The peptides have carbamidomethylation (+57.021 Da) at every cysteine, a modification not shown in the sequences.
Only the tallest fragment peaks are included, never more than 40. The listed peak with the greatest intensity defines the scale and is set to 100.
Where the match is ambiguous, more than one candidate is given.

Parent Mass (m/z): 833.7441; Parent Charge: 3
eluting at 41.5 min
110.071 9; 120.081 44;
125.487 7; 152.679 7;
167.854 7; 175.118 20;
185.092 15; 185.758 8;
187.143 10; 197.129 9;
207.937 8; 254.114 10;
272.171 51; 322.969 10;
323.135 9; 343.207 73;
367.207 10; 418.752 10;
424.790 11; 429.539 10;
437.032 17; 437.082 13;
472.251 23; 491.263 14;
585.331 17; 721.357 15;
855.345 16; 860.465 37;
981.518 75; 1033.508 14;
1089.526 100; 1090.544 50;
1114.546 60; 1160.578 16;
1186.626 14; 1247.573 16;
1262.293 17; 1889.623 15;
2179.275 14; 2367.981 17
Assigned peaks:
mz,ion
175.118,y1 +R
272.171,y2 +P
343.207,y3 +A
472.251,y4 +E
585.331,y5 +L
860.465,y7 +FQ
1089.526,y10 +GGD
1160.578,y11 +A
721.357,b7
981.518,b9 +IF
491.263,b9++
1114.546,b22++
185.092,internal-PS
110.071,immonium H
120.081,immonium F
Rank 1: LSGHPTQIFPSSSAGGDFQLEAPR (90%)
Modifications: none
Theoretical neutral mass: 2498.2190 Da
Backbone bonds with an ion: 10 of 23
Protein match: Zinc finger protein 169 (ZNF169, Q14929)
Position in protein: 112-135
Precursor neutral mass: 2498.210 Da

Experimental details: Organism(s): Homo sapiens. Ion dissociation was performed by HCD.